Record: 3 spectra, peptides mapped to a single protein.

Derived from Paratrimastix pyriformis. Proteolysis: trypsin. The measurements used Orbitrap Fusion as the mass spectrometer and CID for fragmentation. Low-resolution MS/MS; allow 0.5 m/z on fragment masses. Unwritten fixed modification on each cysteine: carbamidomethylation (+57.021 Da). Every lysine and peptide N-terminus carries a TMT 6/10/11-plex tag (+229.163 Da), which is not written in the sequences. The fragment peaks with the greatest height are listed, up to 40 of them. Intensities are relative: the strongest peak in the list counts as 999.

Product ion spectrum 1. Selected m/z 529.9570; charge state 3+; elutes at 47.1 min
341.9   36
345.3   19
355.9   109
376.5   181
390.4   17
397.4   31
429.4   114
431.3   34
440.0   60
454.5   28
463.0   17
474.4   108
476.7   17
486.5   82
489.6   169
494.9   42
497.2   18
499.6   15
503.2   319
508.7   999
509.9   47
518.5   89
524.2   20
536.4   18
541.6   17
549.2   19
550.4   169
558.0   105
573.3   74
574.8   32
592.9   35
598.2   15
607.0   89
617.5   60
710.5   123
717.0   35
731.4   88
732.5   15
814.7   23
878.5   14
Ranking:
- DEVHM[Oxidation]NQIK (prob. 99%)
Annotation: [(355.9, "b(4)^2+"), (376.5, "y(1)"), (429.4, "b(5)^2+"), (440.0, "y(5)^2+"), (474.4, "b(2)"), (486.5, "b(6)^2+"), (489.6, "y(2)"), (508.7, "y(6)^2+"), (524.2, "precursor-H2O^3+"), (550.4, "b(7)^2+"), (558.0, "y(7)^2+"), (573.3, "b(3)"), (607.0, "b(8)^2+"), (617.5, "y(3)"), (710.5, "b(4)"), (731.4, "y(4)"), (732.5, "y(4) M+1")]

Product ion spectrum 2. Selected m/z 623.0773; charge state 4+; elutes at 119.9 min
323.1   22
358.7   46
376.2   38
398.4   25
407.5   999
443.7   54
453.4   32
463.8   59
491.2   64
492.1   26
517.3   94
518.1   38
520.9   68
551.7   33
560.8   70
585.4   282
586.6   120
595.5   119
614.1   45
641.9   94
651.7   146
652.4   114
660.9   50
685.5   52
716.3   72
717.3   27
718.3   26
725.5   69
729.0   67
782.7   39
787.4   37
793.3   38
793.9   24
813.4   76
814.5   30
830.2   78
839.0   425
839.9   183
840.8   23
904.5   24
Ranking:
- VEMESVESSLENLPPQDK (prob. 99%)
Annotation: [(376.2, "y(1)"), (407.5, "y(5)^2+"), (491.2, "y(2)"), (492.1, "y(2) M+1"), (517.3, "b(7)^2+"), (585.4, "y(8)^2+"), (595.5, "b(9)-H2O^2+"), (641.9, "y(9)^2+"), (651.7, "b(10)-H2O^2+"), (660.9, "b(10)^2+"), (685.5, "y(10)^2+"), (725.5, "b(11)^2+"), (729.0, "y(11)^2+"), (787.4, "b(5)-H2O"), (813.4, "y(5)"), (814.5, "y(5) M+1"), (839.0, "b(13)^2+"), (904.5, "b(6)")]

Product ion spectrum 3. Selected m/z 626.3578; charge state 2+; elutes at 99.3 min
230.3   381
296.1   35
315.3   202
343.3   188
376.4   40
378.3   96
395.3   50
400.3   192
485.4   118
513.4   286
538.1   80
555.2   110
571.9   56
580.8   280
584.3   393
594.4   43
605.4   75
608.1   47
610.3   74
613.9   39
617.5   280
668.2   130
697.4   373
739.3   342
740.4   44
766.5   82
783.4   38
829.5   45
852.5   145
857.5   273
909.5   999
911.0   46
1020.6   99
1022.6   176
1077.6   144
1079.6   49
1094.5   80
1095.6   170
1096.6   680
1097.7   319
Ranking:
- IGIAICYGR (prob. 99%)
Annotation: [(315.3, "a(1)"), (343.3, "b(1)"), (378.3, "y(3)-NH3"), (395.3, "y(3)"), (400.3, "b(2)"), (485.4, "a(3)"), (513.4, "b(3)"), (538.1, "y(4)-NH3"), (555.2, "y(4)"), (584.3, "b(4)"), (617.5, "precursor-H2O^2+"), (668.2, "y(5)"), (697.4, "b(5)"), (739.3, "y(6)"), (740.4, "y(6) M+1"), (829.5, "a(6)"), (852.5, "y(7)"), (857.5, "b(6)"), (909.5, "y(8)"), (1020.6, "b(7)"), (1077.6, "b(8)")]

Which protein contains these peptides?
Beta-alanine synthase (PAPYR_7641, A0ABQ8UCJ0).

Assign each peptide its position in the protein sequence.
VEMESVESSLENLPPQDK (7-24), DEVHMNQIK (173-181), IGIAICYGR (231-239).

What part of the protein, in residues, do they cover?
9%, that is 36 of 410 residues.